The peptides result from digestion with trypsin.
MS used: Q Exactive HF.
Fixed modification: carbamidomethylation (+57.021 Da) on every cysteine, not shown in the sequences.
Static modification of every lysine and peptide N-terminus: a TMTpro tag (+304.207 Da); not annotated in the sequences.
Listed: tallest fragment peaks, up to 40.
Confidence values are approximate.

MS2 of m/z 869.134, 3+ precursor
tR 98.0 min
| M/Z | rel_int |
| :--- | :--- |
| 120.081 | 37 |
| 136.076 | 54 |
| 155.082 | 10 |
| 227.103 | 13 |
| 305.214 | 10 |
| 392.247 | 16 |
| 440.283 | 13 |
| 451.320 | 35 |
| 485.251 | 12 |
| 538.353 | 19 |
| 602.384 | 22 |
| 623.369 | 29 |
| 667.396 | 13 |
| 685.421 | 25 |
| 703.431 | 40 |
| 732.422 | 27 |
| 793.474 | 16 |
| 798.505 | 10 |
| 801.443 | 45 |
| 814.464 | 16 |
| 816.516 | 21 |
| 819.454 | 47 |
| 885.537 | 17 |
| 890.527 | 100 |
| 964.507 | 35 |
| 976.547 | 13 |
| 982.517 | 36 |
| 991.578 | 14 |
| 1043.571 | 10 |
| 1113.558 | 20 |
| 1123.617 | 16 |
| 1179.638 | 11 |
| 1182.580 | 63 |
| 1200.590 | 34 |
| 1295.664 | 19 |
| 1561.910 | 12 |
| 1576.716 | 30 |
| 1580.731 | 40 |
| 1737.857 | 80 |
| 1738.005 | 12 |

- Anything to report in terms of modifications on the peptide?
  No modifications to list.

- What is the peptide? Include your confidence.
  INEASYMSILGMTPGLGDK (prob. 99%)

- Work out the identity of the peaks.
  451.320 [y1], 623.369 [y3], 793.474 [y5], 890.527 [y6], 991.578 [y7], 1179.638 [y9], 732.422 [b4], 819.454 [b5], 982.517 [b6], 1113.558 [b7], 1200.590 [b8], 801.443 [b5-H2O], 964.507 [b6-H2O], 1182.580 [b8-H2O], 1295.664 [b9-H2O], 155.082 [internal-PG], 136.076 [immonium Y], 305.214 [whole tag]

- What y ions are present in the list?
  y1, y3, y5, y6, y7 and y9.

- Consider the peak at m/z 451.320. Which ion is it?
  m/z 451.320 is identified as y1, representing the last residue (K), charge 1+.